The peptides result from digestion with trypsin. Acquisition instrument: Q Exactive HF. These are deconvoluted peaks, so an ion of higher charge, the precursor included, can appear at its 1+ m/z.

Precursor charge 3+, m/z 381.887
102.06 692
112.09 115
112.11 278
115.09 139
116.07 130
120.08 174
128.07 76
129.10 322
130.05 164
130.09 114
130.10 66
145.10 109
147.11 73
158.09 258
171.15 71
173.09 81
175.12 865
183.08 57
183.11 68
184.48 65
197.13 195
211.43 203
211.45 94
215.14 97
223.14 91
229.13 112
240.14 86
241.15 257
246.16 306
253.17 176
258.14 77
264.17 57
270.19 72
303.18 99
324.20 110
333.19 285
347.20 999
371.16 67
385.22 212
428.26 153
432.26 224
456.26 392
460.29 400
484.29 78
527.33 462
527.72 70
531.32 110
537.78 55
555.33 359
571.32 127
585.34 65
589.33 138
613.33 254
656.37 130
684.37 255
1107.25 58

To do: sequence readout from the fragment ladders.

With a charge of 3+, the precursor at m/z 381.887 amounts to 1142.639 Da as a neutral molecule.

y ladder, read from the C-terminal end, beginning with water plus a proton (19.018):
y1 175.12: +156.10 = R
y2 246.16: +71.04 = A
y3 347.20: +101.04 = T
y4 460.29: +113.09 = L/I
y5 589.33: +129.04 = E
Delta mass, final y ion to intact peptide (MH+): 554.32 = residues not identified by this step

b series, read from the N-terminus, starting from a proton (1.007):
b2 270.19: +269.18 = a gap that fits L/I + R (order open)
b(n) 456.26: +186.07 = a gap that fits W, or A + D, or E + G (order open)
b(n) 555.33: +99.07 = V
b(n) 684.37: +129.04 = E

From these steps alone: [269.18 Da][186.07 Da]VELTAR. Leu and Ile weigh the same, so both are written L.

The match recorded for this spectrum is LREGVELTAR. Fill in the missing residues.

LR accounts for the 269.18 gap (calc. 269.185).
EG accounts for the 186.07 gap (calc. 186.064).
Peptide mass: 1142.641 Da (calculated).

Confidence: 0.99
Peaks accounted for: imm E 102.06, imm R-NH3 112.09, int TA-CO 145.10, y1-NH3 158.09, int TA 173.09, y1 175.12, int LT-H2O 197.13, int LT 215.14, y2-NH3 229.13, y2 246.16, b2-NH3 253.17, b2 270.19, y3 347.20, b4 456.26, y4 460.29, a5 527.33, b5 555.33, y5-H2O 571.32, y5 589.33, a6 656.37, b6 684.37